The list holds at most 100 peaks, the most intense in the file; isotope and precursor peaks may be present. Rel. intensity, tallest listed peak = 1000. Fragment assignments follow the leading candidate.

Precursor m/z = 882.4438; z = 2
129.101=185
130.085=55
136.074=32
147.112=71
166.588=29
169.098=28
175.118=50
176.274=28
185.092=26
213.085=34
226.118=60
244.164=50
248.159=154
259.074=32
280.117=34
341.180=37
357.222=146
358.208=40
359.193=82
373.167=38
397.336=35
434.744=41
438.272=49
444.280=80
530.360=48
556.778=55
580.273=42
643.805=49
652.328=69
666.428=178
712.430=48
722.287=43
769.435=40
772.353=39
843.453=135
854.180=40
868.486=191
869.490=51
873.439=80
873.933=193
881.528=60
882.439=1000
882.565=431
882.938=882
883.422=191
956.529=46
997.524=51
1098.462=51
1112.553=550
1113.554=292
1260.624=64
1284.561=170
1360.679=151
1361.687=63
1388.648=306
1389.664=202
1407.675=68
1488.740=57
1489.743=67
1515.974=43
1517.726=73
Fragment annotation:
129.101,y1-H2O+
130.085,y1-NH3+
147.112,y1+
248.159,y2+
357.222,b3+
358.208,y3-H2O+
359.193,y3-NH3+
434.744,b8++
556.778,b10++
652.328,y5+
666.428,b6+
868.486,b8+
869.490,b8+ 13C
873.439,prec-H2O++
873.933,prec-NH3++
882.439,prec++
882.938,prec++ 13C
997.524,b9+
1098.462,y9+
1112.553,b10+
1113.554,b10+ 13C
1388.648,b12+
1407.675,y12+
Proposed peptide: TVRPLVSDEDFEQTK
How sure: 99%
Also possible: none
Mods: none | Elemental formula: C76H122N20O28 | Calculated monoisotopic mass: 1762.8737 Da | Precursor error: -0.4 ppm | Explained intensity: 64% | Backbone bonds with an ion: 8 of 14 | Protein match: NADH dehydrogenase [ubiquinone] iron-sulfur protein 4, mitochondrial (MEDL_4373, A0A8S3Q3B8) | Location: 54-68

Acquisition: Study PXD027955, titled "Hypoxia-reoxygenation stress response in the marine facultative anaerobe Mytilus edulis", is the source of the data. Sample origin: Mytilus edulis. Enzymatic digestion was performed using trypsin. Instrument for these spectra: Q Exactive.